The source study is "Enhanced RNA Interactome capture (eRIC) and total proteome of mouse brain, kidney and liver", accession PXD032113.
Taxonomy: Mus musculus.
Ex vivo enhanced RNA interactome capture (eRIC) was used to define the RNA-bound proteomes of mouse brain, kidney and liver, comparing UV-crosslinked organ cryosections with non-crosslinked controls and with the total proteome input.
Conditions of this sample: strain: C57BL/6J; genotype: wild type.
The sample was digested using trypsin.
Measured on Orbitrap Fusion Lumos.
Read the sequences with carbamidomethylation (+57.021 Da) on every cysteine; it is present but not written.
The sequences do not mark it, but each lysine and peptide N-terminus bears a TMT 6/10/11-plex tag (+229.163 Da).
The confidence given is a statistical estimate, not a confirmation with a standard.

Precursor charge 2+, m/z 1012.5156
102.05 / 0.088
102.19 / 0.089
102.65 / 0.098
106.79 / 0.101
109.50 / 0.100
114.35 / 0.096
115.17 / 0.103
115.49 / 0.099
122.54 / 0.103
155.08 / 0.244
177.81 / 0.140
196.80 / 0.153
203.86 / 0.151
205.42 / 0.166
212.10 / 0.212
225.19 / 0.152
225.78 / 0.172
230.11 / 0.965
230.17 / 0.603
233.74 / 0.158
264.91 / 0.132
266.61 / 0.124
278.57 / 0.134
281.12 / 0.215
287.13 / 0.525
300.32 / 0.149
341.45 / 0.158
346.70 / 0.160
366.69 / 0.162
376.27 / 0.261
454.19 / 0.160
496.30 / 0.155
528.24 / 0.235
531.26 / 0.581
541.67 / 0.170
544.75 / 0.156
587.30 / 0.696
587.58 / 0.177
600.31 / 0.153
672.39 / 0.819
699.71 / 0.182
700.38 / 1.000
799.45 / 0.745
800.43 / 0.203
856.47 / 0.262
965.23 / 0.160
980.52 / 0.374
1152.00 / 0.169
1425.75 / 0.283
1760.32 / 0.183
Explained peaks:
230.11,y(2) +PN
287.13,y(3) +G
528.24,y(6) +GPS
587.30,b(4)
700.38,b(5) +I
799.45,b(6) +V
856.47,b(7) +G
1425.75,b(14)
212.10,y(2)-H2O
454.19,y(5)-NH3
672.39,a(5)
230.17,whole tag
Ranking:
1) GENGIVGPTGSVGAAGPSGPN (prob. 90%)
Mods: only the fixed ones
Theoretical neutral mass: 2023.0173 Da
Precursor mass error: -0.3 ppm
Source protein: Collagen alpha-2(I) chain (Col1a2, Q01149)
Position in protein: 754-774
Observed mass: 2023.017 Da
Residues the ladder does not order: G1-G4, P8-A14, G16-S18, P20-N21